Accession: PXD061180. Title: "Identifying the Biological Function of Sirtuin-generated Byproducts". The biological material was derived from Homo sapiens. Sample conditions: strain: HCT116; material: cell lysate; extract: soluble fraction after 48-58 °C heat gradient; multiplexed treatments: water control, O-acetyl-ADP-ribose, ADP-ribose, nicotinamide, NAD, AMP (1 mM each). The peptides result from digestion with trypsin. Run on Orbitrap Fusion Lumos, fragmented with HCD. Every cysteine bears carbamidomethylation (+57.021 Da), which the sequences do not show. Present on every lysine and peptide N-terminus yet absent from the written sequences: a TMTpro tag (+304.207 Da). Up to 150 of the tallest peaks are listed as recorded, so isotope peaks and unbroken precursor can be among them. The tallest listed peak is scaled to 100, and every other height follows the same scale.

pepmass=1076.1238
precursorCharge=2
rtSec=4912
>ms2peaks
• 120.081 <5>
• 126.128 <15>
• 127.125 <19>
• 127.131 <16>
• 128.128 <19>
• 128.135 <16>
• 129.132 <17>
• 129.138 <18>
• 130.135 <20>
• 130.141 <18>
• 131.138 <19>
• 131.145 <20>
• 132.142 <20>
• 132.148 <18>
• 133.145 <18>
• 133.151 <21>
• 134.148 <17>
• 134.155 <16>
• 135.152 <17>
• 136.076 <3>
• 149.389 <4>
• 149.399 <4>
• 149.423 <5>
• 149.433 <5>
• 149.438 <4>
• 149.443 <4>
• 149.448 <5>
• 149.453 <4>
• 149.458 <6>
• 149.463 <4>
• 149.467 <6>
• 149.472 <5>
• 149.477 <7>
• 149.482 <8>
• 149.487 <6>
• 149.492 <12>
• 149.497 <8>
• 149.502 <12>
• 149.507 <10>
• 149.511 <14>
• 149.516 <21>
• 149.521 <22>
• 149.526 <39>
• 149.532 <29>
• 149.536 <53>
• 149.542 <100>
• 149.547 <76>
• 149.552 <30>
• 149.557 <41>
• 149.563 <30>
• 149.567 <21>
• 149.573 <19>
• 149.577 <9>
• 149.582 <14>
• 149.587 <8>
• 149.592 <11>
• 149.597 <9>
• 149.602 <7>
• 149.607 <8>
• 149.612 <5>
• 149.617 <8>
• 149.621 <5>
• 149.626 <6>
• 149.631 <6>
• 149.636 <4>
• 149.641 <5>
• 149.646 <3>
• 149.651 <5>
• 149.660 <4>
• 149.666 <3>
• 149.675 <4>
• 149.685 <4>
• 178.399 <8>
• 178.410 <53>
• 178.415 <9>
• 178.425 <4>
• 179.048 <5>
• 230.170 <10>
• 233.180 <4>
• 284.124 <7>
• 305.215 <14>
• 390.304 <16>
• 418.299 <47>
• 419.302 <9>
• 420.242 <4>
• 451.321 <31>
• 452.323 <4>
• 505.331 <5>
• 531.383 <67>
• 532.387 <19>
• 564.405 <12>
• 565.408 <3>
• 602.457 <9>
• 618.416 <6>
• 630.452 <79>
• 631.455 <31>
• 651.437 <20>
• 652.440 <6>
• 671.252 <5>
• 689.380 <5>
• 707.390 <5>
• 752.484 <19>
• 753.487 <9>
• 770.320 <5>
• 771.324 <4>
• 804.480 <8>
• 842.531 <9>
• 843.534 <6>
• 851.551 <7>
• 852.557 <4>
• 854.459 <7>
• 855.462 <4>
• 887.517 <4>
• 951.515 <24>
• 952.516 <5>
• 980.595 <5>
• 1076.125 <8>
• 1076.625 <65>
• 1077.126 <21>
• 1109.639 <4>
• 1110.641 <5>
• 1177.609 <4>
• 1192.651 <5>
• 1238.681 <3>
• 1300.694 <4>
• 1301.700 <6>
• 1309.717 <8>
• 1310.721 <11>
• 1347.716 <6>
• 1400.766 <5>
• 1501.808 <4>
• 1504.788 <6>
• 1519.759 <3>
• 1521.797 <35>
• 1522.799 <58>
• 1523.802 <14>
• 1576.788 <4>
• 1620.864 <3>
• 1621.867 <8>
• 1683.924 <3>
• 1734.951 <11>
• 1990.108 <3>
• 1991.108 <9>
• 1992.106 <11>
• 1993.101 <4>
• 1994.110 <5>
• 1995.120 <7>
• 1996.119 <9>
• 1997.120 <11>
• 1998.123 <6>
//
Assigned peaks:
- y1+ +K, 451.32
- y2+ +L, 564.41
- y3+ +S, 651.44
- y4+ +T, 752.48
- y5+ +V, 851.55
- y6+ +E, 980.60
- y7+ +E, 1109.64
- y8+ +E, 1238.68
- y9+ +A, 1309.72
- y11+ +PD, 1521.80
- y12+ +V, 1620.86
- b1+ +I, 418.30
- b2+ +L, 531.38
- b3+ +V, 630.45
- b5+ +PD, 842.53
- b9+, 1300.69
- a1+, 390.30
- a3+, 602.46
- parent++, 1076.13
- int(PDA), 284.12
- int(PDAEEE), 671.25
- intact tag, 305.22
- tag reporter, 126.13
- tag reporter, 127.13
- tag reporter, 127.13
- tag reporter, 128.13
- tag reporter, 128.14
- tag reporter, 129.13
- tag reporter, 129.14
- tag reporter, 130.14
- tag reporter, 130.14
- tag reporter, 131.14
- tag reporter, 131.15
- tag reporter, 132.14
- tag reporter, 132.15
- tag reporter, 133.15
- tag reporter, 133.15
- tag reporter, 134.15
- tag reporter, 134.16
- tag reporter, 135.15
- b1+ isotope, 419.30
- y1+ isotope, 452.32
- b2+ isotope, 532.39
- y2+ isotope, 565.41
- b3+ isotope, 631.46
- y3+ isotope, 652.44
- y4+ isotope, 753.49
- b5+ isotope, 843.53
- y5+ isotope, 852.56
- y7+ isotope, 1110.64
- b9+ isotope, 1301.70
- y9+ isotope, 1310.72
- y11+ isotope, 1522.80
- y11+ 2nd isotope, 1523.80
Candidate: ILVPDAEEEVTSLK
Chance of being right: 0.99
Modifications: only the fixed ones | Molecular formula: C84[13C]14H165N17[15N]4O31 | Calculated mass: 2150.2331 Da | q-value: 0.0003 | Taxon: Homo sapiens | Precursor neutral mass: 2150.233 Da | Termini: one end was not made by the enzyme | Residues the ladder does not order: P4-D5